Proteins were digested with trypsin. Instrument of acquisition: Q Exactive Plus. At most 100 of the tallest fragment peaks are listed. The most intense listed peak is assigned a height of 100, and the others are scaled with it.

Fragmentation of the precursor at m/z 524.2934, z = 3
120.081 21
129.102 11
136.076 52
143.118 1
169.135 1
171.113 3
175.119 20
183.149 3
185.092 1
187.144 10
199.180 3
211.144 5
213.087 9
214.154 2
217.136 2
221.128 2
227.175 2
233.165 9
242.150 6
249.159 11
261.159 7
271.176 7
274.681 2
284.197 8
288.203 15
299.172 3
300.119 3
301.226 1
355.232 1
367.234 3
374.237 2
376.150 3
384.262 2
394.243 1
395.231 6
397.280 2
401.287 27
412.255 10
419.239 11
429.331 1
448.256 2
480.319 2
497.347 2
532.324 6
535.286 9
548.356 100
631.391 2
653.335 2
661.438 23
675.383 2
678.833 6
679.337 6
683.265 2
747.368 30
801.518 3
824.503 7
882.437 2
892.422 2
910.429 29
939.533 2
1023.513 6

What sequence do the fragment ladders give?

Given a precursor m/z of 524.2934 and a charge of 3+, the neutral mass equals 1569.858 Da.

y series, read from the C-terminus, beginning at water plus a proton (19.018):
y1 175.119: +156.101 = R
y2 288.203: +113.084 = L/I
y3 401.287: +113.084 = L/I
y4 548.356: +147.069 = F
y5 661.438: +113.082 = L/I
y6 824.503: +163.065 = Y
y7 939.533: +115.030 = D
Subtract the last y ion from the whole peptide (MH+): 631.33 = an unread stretch

b series, reading in from the N-terminus, initial value a proton (1.007):
b 448.256: +447.249 = an unread stretch
b 535.286: +87.030 = S
b 747.368: +212.082 = maybe D + P; order not shown
b 910.429: +163.061 = Y
b 1023.513: +113.084 = L/I

Between the cleavages of b 535.286 and y 939.533, by the precursor mass: 97.05 = P

Putting the steps together: [447.249 Da]SPDYLFLLR. This is not a full sequence. I and L are not distinguished.

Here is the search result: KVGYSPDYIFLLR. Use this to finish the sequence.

447.249: KVGY, 447.248 by calculation
Whole peptide: calculated 1569.856 Da, measured 1569.858.

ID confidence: near certain, 99%
Identified fragments: 120.081 = immonium F, 136.076 = immonium Y, 175.119 = y1+, 185.092 = internal-SP, 199.180 = internal-LL-CO, 211.144 = b2-NH3+, 213.087 = internal-PD, 227.175 = internal-LL, 233.165 = internal-IF-CO, 261.159 = internal-IF, 271.176 = y2-NH3+, 274.681 = y4++, 288.203 = y2+, 300.119 = internal-SPD, 376.150 = internal-PDY, 384.262 = y3-NH3+, 401.287 = y3+, 448.256 = b4+, 535.286 = b5+, 548.356 = y4+, 661.438 = y5+, 747.368 = b7+, 824.503 = y6+, 882.437 = a8+, 892.422 = b8-H2O+, 910.429 = b8+, 939.533 = y7+, 1023.513 = b9+